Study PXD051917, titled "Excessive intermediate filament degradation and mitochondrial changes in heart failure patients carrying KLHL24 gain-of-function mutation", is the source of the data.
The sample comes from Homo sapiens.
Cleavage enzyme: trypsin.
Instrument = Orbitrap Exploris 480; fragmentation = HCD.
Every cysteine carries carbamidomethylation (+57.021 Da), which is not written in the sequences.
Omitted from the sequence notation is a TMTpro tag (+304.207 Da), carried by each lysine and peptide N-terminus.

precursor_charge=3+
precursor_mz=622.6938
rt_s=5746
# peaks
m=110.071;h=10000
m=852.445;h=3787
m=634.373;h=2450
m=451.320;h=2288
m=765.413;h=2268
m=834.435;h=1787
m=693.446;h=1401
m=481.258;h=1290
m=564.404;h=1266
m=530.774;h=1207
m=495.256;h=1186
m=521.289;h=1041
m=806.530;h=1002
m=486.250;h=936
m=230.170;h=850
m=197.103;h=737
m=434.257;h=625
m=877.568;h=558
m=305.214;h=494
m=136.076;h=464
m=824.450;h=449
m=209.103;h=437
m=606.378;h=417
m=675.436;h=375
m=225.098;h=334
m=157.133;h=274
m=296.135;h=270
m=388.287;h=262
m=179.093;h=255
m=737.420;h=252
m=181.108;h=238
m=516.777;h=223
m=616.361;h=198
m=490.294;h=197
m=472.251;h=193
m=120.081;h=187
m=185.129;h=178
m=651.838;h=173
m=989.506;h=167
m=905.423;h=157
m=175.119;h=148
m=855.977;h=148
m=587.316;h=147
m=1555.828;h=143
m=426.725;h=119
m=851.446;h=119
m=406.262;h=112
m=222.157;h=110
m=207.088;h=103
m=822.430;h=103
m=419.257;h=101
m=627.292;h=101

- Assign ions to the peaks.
  451.320: y1 +K, 564.404: y2 +L, 693.446: y3 +E, 806.530: y4 +I, 877.568: y5 +A, 434.257: b1 +E, 521.289: b2 +S, 634.373: b3 +L, 765.413: b4 +M, 852.445: b5 +S, 989.506: b6 +H, 495.256: b6^2+, 530.774: b7^2+ +A, 587.316: b8^2+ +I, 651.838: b9^2+ +E, 675.436: y3-18, 616.361: b3-18, 834.435: b5-18, 486.250: b6-18^2+, 406.262: a1, 606.378: a3, 737.420: a4, 824.450: a5, 157.133: internal AI-28, 181.108: internal HA-28, 185.129: internal AI, 197.103: internal SH-28, 207.088: internal SH-18, 209.103: internal HA, 225.098: internal SH, 296.135: internal SHA, 110.071: H immonium, 305.214: intact tag

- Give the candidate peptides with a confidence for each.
  ESLMSHAIELK [99%]

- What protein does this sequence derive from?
  Phospholipase A-2-activating protein (PLAA, Q9Y263), residues 681 to 691.

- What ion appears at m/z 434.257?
  m/z 434.257 is due to b1, that is, the first residue (E), charge 1+.

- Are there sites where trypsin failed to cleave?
  Missed cleavages: none.

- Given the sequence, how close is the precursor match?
  The mass error is +1.0 ppm, as the calculated m/z is 622.6932.